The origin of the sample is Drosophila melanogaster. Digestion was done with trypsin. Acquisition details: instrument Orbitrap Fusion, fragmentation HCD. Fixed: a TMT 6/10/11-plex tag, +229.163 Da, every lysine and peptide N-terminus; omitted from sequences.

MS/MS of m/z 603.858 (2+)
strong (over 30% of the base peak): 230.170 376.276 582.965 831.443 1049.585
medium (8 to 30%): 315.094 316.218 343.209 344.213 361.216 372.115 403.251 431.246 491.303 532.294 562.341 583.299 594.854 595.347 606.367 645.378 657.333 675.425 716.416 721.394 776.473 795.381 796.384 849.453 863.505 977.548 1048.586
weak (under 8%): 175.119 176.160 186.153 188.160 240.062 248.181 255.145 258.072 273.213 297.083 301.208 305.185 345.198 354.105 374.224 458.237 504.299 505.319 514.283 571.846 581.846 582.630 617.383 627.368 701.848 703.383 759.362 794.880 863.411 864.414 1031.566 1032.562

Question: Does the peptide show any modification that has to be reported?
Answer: No, nothing to report.

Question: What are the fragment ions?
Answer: 376.276 is y1 +K | 491.303 is y2 +D | 562.341 is y3 +A | 675.425 is y4 +L | 776.473 is y5 +T | 863.505 is y6 +S | 344.213 is b1 +N | 431.246 is b2 +S | 532.294 is b3 +T | 645.378 is b4 +L | 716.416 is b5 +A | 831.443 is b6 +D | 514.283 is b3-H2O | 627.368 is b4-H2O | 316.218 is a1 | 403.251 is a2 | 504.299 is a3 | 617.383 is a4 | 594.854 is parent-H2O++ | 595.347 is parent-NH3++ | 230.170 is intact tag

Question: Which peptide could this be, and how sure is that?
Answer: NSTLADK
Certainty: confident, 99%
Next best: none

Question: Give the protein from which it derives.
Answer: Ubiquinone biosynthesis monooxygenase COQ6, mitochondrial (Coq6, Q9VMQ5), residues 70 to 76.

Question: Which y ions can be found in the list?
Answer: y1, y2, y3, y4, y5 and y6.

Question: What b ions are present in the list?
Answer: b1, b2, b3, b4, b5 and b6.